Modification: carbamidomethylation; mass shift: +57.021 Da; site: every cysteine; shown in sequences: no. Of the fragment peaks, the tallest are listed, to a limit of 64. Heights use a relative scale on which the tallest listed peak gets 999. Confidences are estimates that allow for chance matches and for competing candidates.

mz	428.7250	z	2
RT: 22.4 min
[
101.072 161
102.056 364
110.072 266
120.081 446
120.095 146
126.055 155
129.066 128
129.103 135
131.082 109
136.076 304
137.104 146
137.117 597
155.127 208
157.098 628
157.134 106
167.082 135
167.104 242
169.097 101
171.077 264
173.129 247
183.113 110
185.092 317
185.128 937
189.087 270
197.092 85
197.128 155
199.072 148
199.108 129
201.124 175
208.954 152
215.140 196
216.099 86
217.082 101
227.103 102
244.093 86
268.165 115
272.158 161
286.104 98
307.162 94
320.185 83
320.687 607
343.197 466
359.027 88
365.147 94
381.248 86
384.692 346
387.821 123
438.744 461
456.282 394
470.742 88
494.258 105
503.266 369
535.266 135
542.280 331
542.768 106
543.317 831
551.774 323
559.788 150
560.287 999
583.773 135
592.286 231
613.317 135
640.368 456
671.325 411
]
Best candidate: ESPSLASR[Label:13C(6)15N(4)] - 99%
PTMs: a heavy SILAC label on R8
Molecular formula: C28[13C]6H59N7[15N]4O14
Theoretical neutral mass: 855.4326 Da
Measured neutral mass: 855.435 Da
Order not shown by the fragments: E1-S2
Matched peaks:
102.056,a1
185.128,y1
189.087,a2
199.072,b2-H2O
217.082,b2
272.158,y2
320.687,y6++
343.197,y3
456.282,y4
543.317,y5
640.368,y6

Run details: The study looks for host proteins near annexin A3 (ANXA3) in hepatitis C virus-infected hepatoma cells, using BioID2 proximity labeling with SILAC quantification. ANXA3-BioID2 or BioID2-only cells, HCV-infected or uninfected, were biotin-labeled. Sample details: organism: Homo sapiens; hepatitis C virus; strain: Huh7.5; material: cell lysate streptavidin pull-down; extract: biotinylated proteins, streptavidin enrichment, in-gel trypsin digest. Digestion of the proteins employed trypsin. Spectra from Q Exactive, fragmentation method HCD.